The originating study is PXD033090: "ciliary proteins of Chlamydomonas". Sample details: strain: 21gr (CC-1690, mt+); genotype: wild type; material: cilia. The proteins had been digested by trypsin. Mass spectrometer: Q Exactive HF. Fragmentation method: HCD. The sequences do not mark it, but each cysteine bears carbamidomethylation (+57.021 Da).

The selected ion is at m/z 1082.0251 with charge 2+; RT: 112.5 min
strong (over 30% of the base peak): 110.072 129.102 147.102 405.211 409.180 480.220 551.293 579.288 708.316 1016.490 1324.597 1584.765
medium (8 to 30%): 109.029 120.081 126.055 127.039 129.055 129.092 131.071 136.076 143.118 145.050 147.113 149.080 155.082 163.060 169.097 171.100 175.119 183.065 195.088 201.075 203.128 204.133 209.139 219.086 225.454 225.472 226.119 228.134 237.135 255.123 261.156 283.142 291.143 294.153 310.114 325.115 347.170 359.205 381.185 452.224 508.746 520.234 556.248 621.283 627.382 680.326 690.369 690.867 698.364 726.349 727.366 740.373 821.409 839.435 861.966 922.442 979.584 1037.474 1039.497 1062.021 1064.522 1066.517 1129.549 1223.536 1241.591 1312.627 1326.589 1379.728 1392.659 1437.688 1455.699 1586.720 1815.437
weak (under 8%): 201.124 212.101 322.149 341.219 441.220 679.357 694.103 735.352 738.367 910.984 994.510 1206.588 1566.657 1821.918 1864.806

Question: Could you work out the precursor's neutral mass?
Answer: First m/z − 1.00728, then × 2: 2162.036 Da.

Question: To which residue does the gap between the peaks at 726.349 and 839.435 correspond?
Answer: The distance between the peaks is 113.086, which fits the residue mass of leucine or isoleucine (L/I), 113.084.

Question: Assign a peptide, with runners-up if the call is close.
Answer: AVN(deam)GHVFITWDTLSTDGSNK (fairly high, 90%)

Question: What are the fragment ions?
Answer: {"110.072": "H immonium", "120.081": "F immonium", "129.102": "y1-H2O", "143.118": "a2", "147.113": "y1", "261.156": "y2", "310.114": "int(N(deam)GH)", "405.211": "y4", "409.180": "int(VN(deam)GH)", "452.224": "a5", "480.220": "b5", "520.234": "y5", "551.293": "a6", "579.288": "b6", "621.283": "y6", "698.364": "a7", "708.316": "y7", "726.349": "b7", "821.409": "y8", "839.435": "b8", "922.442": "y9", "1037.474": "y10", "1241.591": "b11", "1324.597": "y12", "1437.688": "y13", "1584.765": "y14"}